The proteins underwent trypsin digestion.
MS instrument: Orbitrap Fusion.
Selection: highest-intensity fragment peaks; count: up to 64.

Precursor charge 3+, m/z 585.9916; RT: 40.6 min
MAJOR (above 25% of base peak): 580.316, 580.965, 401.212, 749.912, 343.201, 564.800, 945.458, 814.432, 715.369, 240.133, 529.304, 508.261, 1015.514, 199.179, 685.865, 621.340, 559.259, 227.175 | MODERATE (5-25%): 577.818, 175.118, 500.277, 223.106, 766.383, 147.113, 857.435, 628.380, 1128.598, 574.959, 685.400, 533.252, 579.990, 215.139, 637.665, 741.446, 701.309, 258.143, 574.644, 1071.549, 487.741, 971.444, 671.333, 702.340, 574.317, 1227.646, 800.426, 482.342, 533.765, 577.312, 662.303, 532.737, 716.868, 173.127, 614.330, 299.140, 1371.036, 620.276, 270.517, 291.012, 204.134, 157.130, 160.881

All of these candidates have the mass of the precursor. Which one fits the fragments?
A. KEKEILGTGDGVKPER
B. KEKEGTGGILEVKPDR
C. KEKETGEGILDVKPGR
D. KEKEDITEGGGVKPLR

KEKEILGTGDGVKPER, candidate A. How many b and y ions does each candidate match? 21 for A, 7 for B, 6 for C and 6 for D.

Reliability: 99%
Fragment annotation: y1 +R 175.118, y3 +PE 401.212, y4 +K 529.304, y5 +V 628.380, y6 +G 685.400, y6^2 343.201, y7 +D 800.426, y8 +G 857.435, y10 +GT 1015.514, y10^2 508.261, y12^2 +IL 621.340, y13^2 +E 685.865, y14^2 +K 749.912, y14^3 500.277, y15^2 +E 814.432, b2 +KE 258.143, b6 741.446, b10 1071.549, b11 +G 1128.598, b11^2 564.800, b12 +V 1227.646, b12^2 614.330, b2-18 240.133, precursor-18^3 579.990, precursor-17^3 580.316, int. IL-28 199.179, int. IL 227.175